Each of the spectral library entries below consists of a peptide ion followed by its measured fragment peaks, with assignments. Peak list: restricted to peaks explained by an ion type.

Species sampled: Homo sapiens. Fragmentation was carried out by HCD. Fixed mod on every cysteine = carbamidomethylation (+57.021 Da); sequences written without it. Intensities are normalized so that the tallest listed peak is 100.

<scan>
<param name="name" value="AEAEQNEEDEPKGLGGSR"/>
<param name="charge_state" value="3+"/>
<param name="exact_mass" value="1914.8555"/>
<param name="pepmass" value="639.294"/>
<masses>173.092 175.119 201.087 272.124 329.145 376.193 386.228 441.742 489.279 546.300 572.787 628.298 637.304 685.815 694.327 749.356 749.844 758.353 771.447 813.869 814.362 822.875 849.885 858.396 900.489 1015.522 1144.563</masses>
<heights>76.9 4.7 100.0 21.3 8.8 26.6 19.2 12.4 8.2 29.7 19.1 9.7 17.7 4.6 46.7 18.0 47.9 32.4 50.2 11.5 14.0 31.1 8.2 58.3 22.4 7.9 9.5</heights>
<annotation>"a2" "y1" "b2" "b3" "AEQ internal" "y4" "y8^2" "y9-H2O^2" "y5" "y6" "y11^2" "y12-H2O^2" "y12^2" "y13-NH3^2" "y13^2" "y14-H2O^2" "y14-NH3^2" "y14^2" "y8" "y15-H2O^2" "y15-NH3^2" "y15^2" "y16-NH3^2" "y16^2" "y9" "y10" "y11"</annotation>
</scan>
ID confidence: 99%

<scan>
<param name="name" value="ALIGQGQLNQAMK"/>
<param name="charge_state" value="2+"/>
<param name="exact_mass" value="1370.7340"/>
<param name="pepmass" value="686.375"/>
<masses>129.102 147.113 157.133 185.128 186.087 278.153 298.211 299.170 349.193 466.271 477.247 529.257 591.291 594.318 704.374 832.429 872.421 889.455 1000.488 1017.515 1057.499 1074.537 1187.626</masses>
<heights>32.6 23.4 57.4 83.1 10.3 14.7 9.8 14.6 17.2 9.8 13.3 11.3 27.9 17.2 23.5 15.8 12.0 88.7 11.8 12.1 17.2 100.0 23.4</heights>
<annotation>"y1-H2O" "y1" "a2" "b2" "GQ internal" "y2" "b3" "IGQ internal" "y3" "b5-NH3" "y4" "y10-NH3^2" "y5" "y11^2" "y6" "y7" "y8-NH3" "y8" "y9-NH3" "y9" "y10-NH3" "y10" "y11"</annotation>
</scan>
ID confidence: 99%

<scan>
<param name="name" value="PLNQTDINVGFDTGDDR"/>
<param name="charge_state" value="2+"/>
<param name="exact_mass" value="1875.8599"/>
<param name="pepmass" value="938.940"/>
<masses>120.081 175.119 183.150 211.144 243.109 290.146 325.187 453.246 459.183 462.195 536.279 537.270 554.290 563.243 652.296 669.320 678.273 765.379 782.402 825.343 882.359 896.452 929.932 930.431 981.424 995.520 1078.452 1095.470 1208.556 1323.579 1424.626 1535.662 1666.737</masses>
<heights>18.4 22.2 34.3 25.1 17.8 47.1 34.0 24.3 9.8 10.9 9.8 6.9 9.7 58.2 9.9 31.8 22.0 7.1 10.5 17.5 100.0 8.3 11.3 16.3 33.9 13.0 6.7 61.8 29.5 28.7 30.5 7.4 11.4</heights>
<annotation>"imm. F" "y1" "a2" "b2" "NQ internal" "y2" "b3" "b4" "NQTD internal" "y4" "b5-H2O" "b5-NH3" "b5" "y5" "b6-NH3" "b6" "y6" "b7-NH3" "b7" "y7" "y8" "b8" "parent-H2O^2" "parent-NH3^2" "y9" "b9" "y10-NH3" "y10" "y11" "y12" "y13" "y14-NH3" "y15"</annotation>
</scan>
ID confidence: 99%

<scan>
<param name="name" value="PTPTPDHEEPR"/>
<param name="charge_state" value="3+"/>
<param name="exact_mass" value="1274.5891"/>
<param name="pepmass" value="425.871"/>
<masses>171.114 199.109 272.173 334.161 359.838 411.191 419.868 420.200 431.198 440.203 481.720 490.728 539.253 581.272 589.779 590.281 667.326 782.343 879.401</masses>
<heights>91.7 81.9 41.9 11.4 19.1 6.8 4.8 10.2 6.7 69.4 2.4 14.2 100.0 2.4 17.1 24.9 12.2 2.5 45.5</heights>
<annotation>"a2" "b2" "y2" "y5^2" "y9^3" "PTPD internal" "parent-H2O^3" "parent-NH3^3" "y7-H2O^2" "y7^2" "y8-H2O^2" "y8^2" "y9^2" "y10-NH3^2" "y10^2" "y10^2+i" "y5" "y6" "y7"</annotation>
</scan>
ID confidence: 99%

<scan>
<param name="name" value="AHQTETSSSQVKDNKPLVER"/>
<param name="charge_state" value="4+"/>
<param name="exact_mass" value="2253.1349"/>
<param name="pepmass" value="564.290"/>
<masses>110.072 209.103 307.187 337.160 403.228 428.254 516.313 549.817 559.782 567.249 613.366 654.863 700.330 706.890 750.409 750.916 793.927 844.453</masses>
<heights>8.8 59.7 52.7 8.9 18.4 8.8 9.3 9.2 7.4 6.6 100.0 6.7 7.8 7.2 8.1 8.4 15.8 10.3</heights>
<annotation>"imm. H" "b2" "y5^2" "b3" "y3" "y7^2" "y4" "y9^2" "parent-H2O^4" "b5" "y5" "y11-NH3^2" "b13^2" "y12^2" "y13^2" "y13^2+i" "y14^2" "y15^2"</annotation>
</scan>
ID confidence: 99%